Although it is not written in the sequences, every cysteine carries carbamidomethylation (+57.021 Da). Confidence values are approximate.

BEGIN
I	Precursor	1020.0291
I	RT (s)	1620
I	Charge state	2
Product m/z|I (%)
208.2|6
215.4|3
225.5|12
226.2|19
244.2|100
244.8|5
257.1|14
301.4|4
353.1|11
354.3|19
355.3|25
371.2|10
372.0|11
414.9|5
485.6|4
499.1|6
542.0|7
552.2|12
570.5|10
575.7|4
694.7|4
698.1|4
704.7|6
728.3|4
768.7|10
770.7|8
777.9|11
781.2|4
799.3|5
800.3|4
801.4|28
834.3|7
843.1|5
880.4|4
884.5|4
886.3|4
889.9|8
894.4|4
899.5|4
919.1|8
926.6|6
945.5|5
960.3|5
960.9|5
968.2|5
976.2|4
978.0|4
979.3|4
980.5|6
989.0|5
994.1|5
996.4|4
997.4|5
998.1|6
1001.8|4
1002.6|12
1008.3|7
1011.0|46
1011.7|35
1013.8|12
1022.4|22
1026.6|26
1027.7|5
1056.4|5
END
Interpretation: ELQQAQTARPDSTQIQPK
ID confidence: 0.99
Alternatives: -
Molecular formula: C85H143N27O31
Bond coverage: 8 of 17
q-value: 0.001
Protein: PIH1 domain-containing protein 1 (Pih1d1, Q9CQJ2)
Position in protein: 34-51
Species: Mus musculus
Observed mass: 2038.044 Da
Residues whose order the peaks leave open: E1-Q3, Q4-A5, Q6-T7, A8-R9, P10-D11, S12-Q14, P17-K18
Peak annotations: y_2-H2O or b_2-NH3 (226.2), y_2 (244.2), b_3-H2O (353.1), b_3-NH3 or y_3-H2O (354.3), y_3-NH3 (355.3), b_3 (371.2), y_3 (372.0), b_5-H2O (552.2), b_5 (570.5), b_14²⁺ (777.9), b_7 (799.3), y_7 (801.4), precursor-H2O²⁺ (1011.0), y_9 (1013.8), b_9 (1026.6), b_9 isotope (1027.7)

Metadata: The analysed material came from Mus musculus. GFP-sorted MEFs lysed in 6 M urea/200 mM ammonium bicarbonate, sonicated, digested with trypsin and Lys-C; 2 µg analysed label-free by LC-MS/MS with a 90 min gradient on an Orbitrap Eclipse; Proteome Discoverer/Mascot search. Sample conditions: material: oncogene-expressing (E1A, HRas G12V) mouse embryonic fibroblasts; genotype: control shRNA (Renilla); medium: DMEM with 10% FBS. Digested with trypsin. Which instrument and fragmentation? Orbitrap Eclipse and HCD. Fragments were measured at unit resolution, so match them within 0.5 m/z.